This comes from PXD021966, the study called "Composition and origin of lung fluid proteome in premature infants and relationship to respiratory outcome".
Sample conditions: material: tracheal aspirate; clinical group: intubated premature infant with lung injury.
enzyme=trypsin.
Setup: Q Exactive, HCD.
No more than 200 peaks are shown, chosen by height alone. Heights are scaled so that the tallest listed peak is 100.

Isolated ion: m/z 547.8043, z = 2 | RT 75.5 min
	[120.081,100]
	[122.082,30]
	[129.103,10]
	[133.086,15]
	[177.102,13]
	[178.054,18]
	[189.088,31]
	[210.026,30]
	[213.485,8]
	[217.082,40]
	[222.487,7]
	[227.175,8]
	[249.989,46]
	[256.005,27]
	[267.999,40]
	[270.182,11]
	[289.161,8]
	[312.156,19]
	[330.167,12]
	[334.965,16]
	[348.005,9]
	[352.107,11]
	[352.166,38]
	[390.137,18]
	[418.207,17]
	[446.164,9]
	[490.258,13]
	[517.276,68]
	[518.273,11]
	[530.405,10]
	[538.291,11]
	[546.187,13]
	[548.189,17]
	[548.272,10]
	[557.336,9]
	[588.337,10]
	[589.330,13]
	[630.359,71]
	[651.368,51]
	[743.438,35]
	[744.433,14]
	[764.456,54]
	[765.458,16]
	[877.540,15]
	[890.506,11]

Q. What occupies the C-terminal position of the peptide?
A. Residue: arginine (R).

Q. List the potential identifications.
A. GFFLLVEGGR (prob. 99%)

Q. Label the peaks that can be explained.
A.
289.16: y(3)+ +GGR
418.21: y(4)+ +E
517.28: y(5)+ +V
630.36: y(6)+ +L
743.44: y(7)+ +L
890.51: y(8)+ +F
352.17: b(3)+ +GFF
177.10: a(2)+
120.08: Imm-F

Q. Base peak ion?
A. The signal at m/z 120.081 corresponds to Imm-F, namely the immonium ion of phenylalanine.

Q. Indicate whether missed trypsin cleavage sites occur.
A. Zero.

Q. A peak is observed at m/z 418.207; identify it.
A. m/z 418.207 is y(4)+: the last 4 residues (EGGR), charge 1+.

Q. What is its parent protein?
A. Alkaline phosphatase, tissue-nonspecific isozyme (ALPL, P05186), residues 326 to 335.